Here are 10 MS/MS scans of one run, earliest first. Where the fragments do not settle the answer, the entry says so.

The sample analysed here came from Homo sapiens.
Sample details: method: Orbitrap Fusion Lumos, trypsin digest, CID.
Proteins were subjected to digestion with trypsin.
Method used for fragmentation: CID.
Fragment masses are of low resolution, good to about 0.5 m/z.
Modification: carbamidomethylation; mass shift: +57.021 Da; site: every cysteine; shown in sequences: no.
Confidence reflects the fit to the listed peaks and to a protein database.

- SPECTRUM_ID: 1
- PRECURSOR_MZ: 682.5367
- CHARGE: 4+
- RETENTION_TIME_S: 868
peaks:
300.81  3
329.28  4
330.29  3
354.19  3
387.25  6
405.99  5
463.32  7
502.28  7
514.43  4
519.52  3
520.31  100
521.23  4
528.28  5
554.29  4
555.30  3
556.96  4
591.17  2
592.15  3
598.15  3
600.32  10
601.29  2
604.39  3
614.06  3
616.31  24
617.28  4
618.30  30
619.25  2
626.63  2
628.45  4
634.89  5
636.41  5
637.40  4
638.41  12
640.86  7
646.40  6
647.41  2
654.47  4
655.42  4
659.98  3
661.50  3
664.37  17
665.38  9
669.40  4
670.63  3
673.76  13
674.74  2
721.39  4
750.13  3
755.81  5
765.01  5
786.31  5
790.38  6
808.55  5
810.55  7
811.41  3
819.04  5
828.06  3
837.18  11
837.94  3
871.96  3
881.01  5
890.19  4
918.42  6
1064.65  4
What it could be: {"SGQ(deam)SSRGEQHGSSSGSSSSYGQ(deam)HGSGSR": "moderate", "SGQSSRGEQ(deam)HGSSSGSSSSYGQ(deam)HGSGSR": "very low"}
Protein: Hornerin (HRNR, Q86YZ3)
Peaks accounted for, taking the likeliest candidate: y18++ 837.18, y6 600.32, y5 463.32, b8 790.38, b9 918.42, y8 786.31, y15++ 721.39, b6 604.39, y6 M+1 601.29

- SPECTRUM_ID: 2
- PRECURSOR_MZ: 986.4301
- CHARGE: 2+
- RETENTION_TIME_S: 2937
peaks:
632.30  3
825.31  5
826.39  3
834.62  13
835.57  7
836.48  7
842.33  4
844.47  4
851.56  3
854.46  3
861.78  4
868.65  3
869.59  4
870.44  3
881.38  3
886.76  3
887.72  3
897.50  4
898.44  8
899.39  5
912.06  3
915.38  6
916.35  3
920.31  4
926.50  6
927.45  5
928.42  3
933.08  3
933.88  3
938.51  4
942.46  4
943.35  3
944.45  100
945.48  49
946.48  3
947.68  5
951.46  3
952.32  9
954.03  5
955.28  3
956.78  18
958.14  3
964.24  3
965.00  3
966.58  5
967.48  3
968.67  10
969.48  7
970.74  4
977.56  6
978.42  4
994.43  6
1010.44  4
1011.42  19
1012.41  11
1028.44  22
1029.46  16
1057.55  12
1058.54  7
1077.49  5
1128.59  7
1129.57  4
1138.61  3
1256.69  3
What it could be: {"WNN(-nh3)TGCQALPSQDEGPSK": "very low", "WN(-nh3)NTGCQALPSQDEGPSK": "very low"}
Peaks accounted for, taking the likeliest candidate: y9 944.45, y9 M+1 945.48, b9 1028.44, b9-NH3 1011.42, b9 M+1 1029.46, y10 1057.55, b9-NH3 M+1 1012.41, b8-NH3 898.44, y10 M+1 1058.54, y11 1128.59, b8 915.38, y9-H2O 926.50, b8-NH3 M+1 899.39, b9-H2O 1010.44, y11 M+1 1129.57, b8 M+1 916.35, y12 1256.69, y6 632.30

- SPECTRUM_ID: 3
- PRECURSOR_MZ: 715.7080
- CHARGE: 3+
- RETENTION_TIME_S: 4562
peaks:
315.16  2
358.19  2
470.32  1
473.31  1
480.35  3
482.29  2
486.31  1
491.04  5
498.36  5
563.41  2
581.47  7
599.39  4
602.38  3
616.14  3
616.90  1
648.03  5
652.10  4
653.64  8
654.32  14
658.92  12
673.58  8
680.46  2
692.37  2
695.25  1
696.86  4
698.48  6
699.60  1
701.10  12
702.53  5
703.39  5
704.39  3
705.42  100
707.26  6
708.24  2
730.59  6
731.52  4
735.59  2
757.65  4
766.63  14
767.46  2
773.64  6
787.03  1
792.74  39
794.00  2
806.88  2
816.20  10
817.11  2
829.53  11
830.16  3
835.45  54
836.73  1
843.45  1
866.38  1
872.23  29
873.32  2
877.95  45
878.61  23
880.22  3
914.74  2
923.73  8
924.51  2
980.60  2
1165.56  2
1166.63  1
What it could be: {"AN(deam)LSQVADHLDHIKEVAGAR": "moderate", "ANLSQ(deam)VADHLDHIKEVAGAR": "very low"}
Protein: Dipeptidase 1 (DPEP1, P16444)
Peaks accounted for, taking the likeliest candidate: y14++ 766.63, y15++ 816.20, y12++ 673.58, y17++ 923.73, y6 602.38, y16++ 880.22, y9 980.60, b11 1165.56, b11 M+1 1166.63

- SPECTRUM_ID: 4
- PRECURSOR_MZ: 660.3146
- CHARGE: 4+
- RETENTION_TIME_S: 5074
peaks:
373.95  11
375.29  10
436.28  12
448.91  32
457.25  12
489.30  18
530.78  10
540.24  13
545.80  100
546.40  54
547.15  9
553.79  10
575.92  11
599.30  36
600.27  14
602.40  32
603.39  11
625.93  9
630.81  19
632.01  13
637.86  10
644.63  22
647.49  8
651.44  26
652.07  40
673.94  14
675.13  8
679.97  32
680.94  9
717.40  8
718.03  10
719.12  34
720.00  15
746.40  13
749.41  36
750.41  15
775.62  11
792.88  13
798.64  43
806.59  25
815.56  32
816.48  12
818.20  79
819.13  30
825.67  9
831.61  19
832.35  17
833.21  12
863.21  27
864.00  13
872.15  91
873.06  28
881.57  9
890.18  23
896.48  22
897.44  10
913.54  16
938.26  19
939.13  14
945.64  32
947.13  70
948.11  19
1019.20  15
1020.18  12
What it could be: {"HGIQYFNN(deam)NTQHSSLFM(ox)LNEVK": "low", "HGIQYFN(deam)NNTQHSSLFM(ox)LNEVK": "very low", "HGIQYFNNN(deam)TQHSSLFM(ox)LNEVK": "very low", "HGIQYFNNNTQ(deam)HSSLFM(ox)LNEVK": "very low"}
Protein: Kininogen-1 (KNG1, P01042)
Peaks accounted for, taking the likeliest candidate: b15++ 872.15, y16++ 947.13, b20+++ 798.64, b5 599.30, y6 749.41, y7++ 448.91, b17+++ 679.97, b16++ 945.64, b14++ or y20+++ 815.56, y5 602.40, y15++ 890.18, y7 896.48, y4 489.30, y14++ or a7 832.35, b17++ 1019.20, y6 M+1 750.41, b5 M+1 600.27, b6 746.40, b4 436.28, y13++ 775.62, b6++ 373.95, y5 M+1 603.39, y7 M+1 897.44, y3 375.29

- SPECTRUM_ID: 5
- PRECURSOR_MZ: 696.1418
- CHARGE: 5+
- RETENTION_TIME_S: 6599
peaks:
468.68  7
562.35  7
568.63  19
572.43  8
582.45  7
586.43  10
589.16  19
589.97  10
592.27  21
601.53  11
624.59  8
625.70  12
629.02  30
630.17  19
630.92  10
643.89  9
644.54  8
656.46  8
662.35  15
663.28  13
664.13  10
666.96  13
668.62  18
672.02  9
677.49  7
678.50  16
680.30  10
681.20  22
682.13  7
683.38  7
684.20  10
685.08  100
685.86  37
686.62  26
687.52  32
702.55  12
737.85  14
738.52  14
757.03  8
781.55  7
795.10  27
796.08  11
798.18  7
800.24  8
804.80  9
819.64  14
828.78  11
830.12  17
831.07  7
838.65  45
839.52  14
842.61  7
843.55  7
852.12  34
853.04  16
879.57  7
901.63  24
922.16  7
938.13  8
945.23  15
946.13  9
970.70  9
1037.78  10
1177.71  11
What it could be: {"EWEKELHHLQEQN(deam)VSNAFLDKGEFYIGSK": "low", "EWEKELHHLQEQ(deam)NVSNAFLDKGEFYIGSK": "very low", "EWEKELHHLQ(deam)EQNVSNAFLDKGEFYIGSK": "very low", "EWEKELHHLQEQNVSN(deam)AFLDKGEFYIGSK": "very low"}
Protein: Ceruloplasmin (CP, P00450)
Peaks accounted for, taking the likeliest candidate: y15++ 838.65, b13++ 852.12, y11++ 629.02, y14++ 795.10, b14++ 901.63, y12++ or b5 702.55, b17++ 1037.78, y10++ 572.43, y22+++ 842.61

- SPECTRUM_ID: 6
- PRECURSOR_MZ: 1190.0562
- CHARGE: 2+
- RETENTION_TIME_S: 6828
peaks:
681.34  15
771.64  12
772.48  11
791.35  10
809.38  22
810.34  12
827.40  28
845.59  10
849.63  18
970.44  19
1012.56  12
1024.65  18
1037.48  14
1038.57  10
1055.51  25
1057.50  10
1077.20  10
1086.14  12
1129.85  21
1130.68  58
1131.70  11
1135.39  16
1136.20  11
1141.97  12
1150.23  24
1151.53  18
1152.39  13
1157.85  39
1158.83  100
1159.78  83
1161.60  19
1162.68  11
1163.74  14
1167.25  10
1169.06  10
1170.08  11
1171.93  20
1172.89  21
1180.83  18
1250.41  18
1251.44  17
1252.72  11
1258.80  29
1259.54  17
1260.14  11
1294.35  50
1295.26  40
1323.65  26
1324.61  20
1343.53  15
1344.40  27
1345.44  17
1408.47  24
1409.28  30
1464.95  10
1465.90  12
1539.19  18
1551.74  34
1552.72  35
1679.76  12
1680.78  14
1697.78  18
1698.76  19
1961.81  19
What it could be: {"AHFPLDVQWNDLDYMDSRR with an M+1 precursor": "high"}
Intensity explained: 25%
Protein: Lysosomal alpha-glucosidase (GAA, P10253)
Peaks accounted for: b13 M+1 1552.72, b13 1551.74, y6 827.40, b11 1323.65, y8 1055.51, y6-H2O 809.38, b11 M+1 1324.61, y13 M+1 1698.76, b17++ 1024.65, y13 1697.78, prec-H2O++ 1180.83, b6 681.34, y13-NH3 1680.78, y8-H2O 1037.48, y6-H2O M+1 810.34, y13-H2O 1679.76, y8-H2O M+1 1038.57

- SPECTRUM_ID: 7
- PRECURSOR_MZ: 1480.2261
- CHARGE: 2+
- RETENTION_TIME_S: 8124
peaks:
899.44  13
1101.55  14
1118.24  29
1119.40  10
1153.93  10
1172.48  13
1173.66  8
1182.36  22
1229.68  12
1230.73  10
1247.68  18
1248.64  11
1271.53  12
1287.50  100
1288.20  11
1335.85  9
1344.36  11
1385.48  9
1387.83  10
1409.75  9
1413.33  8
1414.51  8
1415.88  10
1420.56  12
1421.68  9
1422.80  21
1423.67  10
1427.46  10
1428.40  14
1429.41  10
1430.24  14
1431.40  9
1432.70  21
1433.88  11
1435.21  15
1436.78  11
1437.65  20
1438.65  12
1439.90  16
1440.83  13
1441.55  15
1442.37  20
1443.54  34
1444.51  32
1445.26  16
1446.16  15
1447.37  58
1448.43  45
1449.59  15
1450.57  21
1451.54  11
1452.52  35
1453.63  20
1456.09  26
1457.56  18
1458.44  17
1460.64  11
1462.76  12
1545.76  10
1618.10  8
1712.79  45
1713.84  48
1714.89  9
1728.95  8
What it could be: {"N(deam)ASLPLGAPSPLQPATGDVASDSYNNVFR": "low", "NASLPLGAPSPLQ(deam)PATGDVASDSYNNVFR": "very low"}
Peaks accounted for, taking the likeliest candidate: y25++ 1287.50, y16 M+1 1713.84, y16 1712.79, y13 1443.54, y13 M+1 1444.51, y21++ 1118.24, y23++ 1182.36, y28++ 1422.80, b13 1247.68, y9 or b12-H2O 1101.55, y10 1172.48, y7 899.44, y11 1271.53, b13-H2O 1229.68, b13 M+1 1248.64, b15 1415.88, y10 M+1 1173.66

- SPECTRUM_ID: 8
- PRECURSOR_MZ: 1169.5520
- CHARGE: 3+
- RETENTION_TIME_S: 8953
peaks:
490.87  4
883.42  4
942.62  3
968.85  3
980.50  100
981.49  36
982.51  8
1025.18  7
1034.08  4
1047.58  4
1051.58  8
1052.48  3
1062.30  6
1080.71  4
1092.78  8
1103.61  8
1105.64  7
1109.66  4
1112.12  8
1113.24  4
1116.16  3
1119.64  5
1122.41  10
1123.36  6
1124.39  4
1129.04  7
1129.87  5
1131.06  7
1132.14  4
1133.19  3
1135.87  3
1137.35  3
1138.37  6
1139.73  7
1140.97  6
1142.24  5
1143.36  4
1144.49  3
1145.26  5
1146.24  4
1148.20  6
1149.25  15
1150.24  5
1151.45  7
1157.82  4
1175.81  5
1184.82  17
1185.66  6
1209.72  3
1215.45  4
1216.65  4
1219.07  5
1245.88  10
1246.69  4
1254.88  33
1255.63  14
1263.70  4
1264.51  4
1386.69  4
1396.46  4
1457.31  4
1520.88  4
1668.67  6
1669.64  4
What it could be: {"YN(deam)QETPM(ox)EICLNGTPALAYLASAPPPLCPSGR with an M+1 precursor": "moderate", "YNQETPM(ox)EICLN(deam)GTPALAYLASAPPPLCPSGR with an M+1 precursor": "very low"}
Protein: 5'-3' exonuclease PLD3 (PLD3, Q8IV08)
Peaks accounted for, taking the likeliest candidate: y9 980.50, y9 M+1 981.49, b23-H2O++ 1254.88, b21++ 1184.82, b20++ 1149.25, y22++ 1112.12, b19++ 1092.78, y10 1051.58, b14 1668.67, y8 883.42, b14 M+1 1669.64, b11 1396.46, b23++ 1263.70, y26++ 1386.69, y10 M+1 1052.48, y12 1209.72

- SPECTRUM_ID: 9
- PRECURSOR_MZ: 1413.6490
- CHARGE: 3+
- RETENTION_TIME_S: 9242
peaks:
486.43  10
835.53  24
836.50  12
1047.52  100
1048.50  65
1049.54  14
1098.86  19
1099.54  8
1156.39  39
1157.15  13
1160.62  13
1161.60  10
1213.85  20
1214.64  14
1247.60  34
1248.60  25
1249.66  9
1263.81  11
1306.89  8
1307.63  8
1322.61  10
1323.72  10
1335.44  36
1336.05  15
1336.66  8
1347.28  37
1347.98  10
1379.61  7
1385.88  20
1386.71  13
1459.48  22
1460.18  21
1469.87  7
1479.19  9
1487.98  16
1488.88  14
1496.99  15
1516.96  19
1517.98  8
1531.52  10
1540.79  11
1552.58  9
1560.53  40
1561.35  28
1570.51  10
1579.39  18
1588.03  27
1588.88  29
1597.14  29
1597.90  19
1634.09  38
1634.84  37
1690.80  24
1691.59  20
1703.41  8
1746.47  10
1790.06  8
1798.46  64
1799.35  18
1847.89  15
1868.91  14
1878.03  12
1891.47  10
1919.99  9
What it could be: {"SLGSGGSVSQLFSNFTGSVDDRGTCQ(deam)CSVSLPDTTFPVDR": "moderate", "SLGSGGSVSQLFSN(deam)FTGSVDDRGTCQCSVSLPDTTFPVDR": "very low"}
Peaks accounted for, taking the likeliest candidate: y9 1047.52, y9 M+1 1048.50, y28++ 1560.53, y20++ 1156.39, y29++ 1634.09, y38+++ 1347.28, y24++ 1335.44, y11 1247.60, b31++ 1597.14, y11 M+1 1248.60, y7 835.53, y26++ 1459.48, y21++ 1213.85, y27++ 1516.96, b29++ 1496.99, y10 1160.62, y7 M+1 836.50, y22++ 1263.81, b26++ 1323.72, y10 M+1 1161.60, y4 486.43, y23++ 1306.89

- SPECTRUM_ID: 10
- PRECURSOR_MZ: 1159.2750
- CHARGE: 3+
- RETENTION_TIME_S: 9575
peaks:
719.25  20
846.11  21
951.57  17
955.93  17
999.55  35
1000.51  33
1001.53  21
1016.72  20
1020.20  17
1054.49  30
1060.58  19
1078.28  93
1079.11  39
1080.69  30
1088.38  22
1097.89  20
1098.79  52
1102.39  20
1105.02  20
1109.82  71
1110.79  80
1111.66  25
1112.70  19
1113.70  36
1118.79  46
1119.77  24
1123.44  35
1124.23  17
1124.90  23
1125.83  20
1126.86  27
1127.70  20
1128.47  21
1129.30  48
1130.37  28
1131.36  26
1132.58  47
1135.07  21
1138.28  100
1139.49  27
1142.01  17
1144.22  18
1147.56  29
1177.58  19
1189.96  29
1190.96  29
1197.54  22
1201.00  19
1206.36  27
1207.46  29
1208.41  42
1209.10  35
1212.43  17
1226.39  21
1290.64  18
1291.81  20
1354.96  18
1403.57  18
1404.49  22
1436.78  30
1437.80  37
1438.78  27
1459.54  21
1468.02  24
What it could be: {"WELLQQM(ox)NVGTRPIN(deam)LEPIFQGYIDSLKR": "very low", "WELLQQM(ox)N(deam)VGTRPINLEPIFQGYIDSLKR": "very low", "WELLQQM(ox)NVGTRPINLEPIFQ(deam)GYIDSLKR": "very low"}
Peaks accounted for, taking the likeliest candidate: y21++ 1209.10, y12 1436.78, y27+++ 1054.49, y18++ 1080.69, y25++ 1468.02, b10-H2O 1197.54, b22++ 1291.81, y8 951.57, b16++ 955.93